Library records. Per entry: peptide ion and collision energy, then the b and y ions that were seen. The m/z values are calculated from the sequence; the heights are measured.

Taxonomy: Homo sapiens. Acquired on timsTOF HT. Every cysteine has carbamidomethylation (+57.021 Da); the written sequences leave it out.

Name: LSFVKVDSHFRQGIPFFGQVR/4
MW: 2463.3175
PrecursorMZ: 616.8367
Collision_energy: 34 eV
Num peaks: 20
274.19 65 y(2)
348.19 73 b(3)
447.26 46 b(4)
459.27 48 y(4)
606.34 93 y(5)
674.42 35 b(6)
751.40 94 b(13)^2
753.40 44 y(6)
789.45 27 b(7)
807.94 34 b(14)^2
838.44 68 y(14)^2
850.46 100 y(7)
876.48 34 b(8)
895.96 93 y(15)^2
930.00 79 b(16)^2
945.49 28 y(16)^2
1009.54 55 y(17)^2
1013.54 46 b(9)
1020.56 34 y(9)
1059.07 63 y(18)^2

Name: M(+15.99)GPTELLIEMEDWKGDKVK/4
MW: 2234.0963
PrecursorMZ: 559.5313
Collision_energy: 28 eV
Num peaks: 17
246.18 33 y(2)
302.12 19 b(3)
430.75 56 y(7)^2
488.27 37 y(8)^2
532.21 89 b(5)
546.32 25 y(5)
552.79 18 y(9)^2
618.31 34 y(10)^2
645.29 41 b(6)
674.42 40 y(6)
682.83 100 y(11)^2
739.37 34 y(12)^2
758.38 46 b(7)
795.91 27 y(13)^2
860.50 30 y(7)
1104.57 26 y(9)
1364.65 59 y(11)

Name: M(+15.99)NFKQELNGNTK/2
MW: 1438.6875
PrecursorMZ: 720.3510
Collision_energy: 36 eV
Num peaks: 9
262.09 62 b(2)
362.20 100 y(3)
409.15 88 b(3)
646.35 76 y(6)
665.31 38 b(5)
775.39 37 y(7)
794.35 78 b(6)
903.45 60 y(8)
1178.62 41 y(10)

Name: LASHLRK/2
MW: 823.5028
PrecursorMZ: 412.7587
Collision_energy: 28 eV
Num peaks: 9
272.16 4 b(3)
303.21 6 y(2)
409.22 3 b(4)
416.30 36 y(3)
522.30 4 b(5)
553.36 35 y(4)
640.39 100 y(5)
678.40 6 b(6)
711.43 82 y(6)

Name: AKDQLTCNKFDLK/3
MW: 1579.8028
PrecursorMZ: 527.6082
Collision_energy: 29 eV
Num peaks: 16
260.20 35 y(2)
443.22 52 b(4)
513.26 69 y(8)^2
522.29 50 y(4)
556.31 62 b(5)
633.83 54 y(10)^2
650.39 68 y(5)
657.36 29 b(6)
661.31 57 b(11)^2
691.34 100 y(11)^2
717.86 31 b(12)^2
764.43 45 y(6)
817.39 35 b(7)
924.46 45 y(7)
931.43 47 b(8)
1138.59 68 y(9)